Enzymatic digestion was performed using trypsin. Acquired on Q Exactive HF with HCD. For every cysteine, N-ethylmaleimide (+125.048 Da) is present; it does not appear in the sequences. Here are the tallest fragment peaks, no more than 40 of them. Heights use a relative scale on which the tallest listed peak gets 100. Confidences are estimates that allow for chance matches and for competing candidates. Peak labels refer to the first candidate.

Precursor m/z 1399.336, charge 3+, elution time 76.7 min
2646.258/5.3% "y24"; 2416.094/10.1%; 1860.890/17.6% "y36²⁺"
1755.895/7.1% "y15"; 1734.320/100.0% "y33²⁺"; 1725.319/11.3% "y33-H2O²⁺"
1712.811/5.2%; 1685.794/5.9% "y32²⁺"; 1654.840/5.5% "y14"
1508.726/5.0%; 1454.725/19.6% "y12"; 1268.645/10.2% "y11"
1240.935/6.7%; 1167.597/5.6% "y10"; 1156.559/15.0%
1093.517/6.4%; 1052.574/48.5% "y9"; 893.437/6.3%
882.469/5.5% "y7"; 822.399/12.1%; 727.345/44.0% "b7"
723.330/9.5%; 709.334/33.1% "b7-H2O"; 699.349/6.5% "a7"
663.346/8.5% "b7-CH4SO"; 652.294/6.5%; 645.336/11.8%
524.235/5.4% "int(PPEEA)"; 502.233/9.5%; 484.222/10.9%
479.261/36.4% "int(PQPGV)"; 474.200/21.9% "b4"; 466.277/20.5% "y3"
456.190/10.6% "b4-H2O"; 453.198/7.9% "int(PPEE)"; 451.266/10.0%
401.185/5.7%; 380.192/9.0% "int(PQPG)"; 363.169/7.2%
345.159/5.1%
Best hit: M[Oxidation]TPQPGVPPEEAGAAVAAESSTGTWTTVWTDGLTSLDRYK at M+2
How sure: high, 90%
Other possibilities: n/a
Calculated monoisotopic mass: 4192.9899 Da | Matched intensity: 76% | Bonds covered: 12 of 39 | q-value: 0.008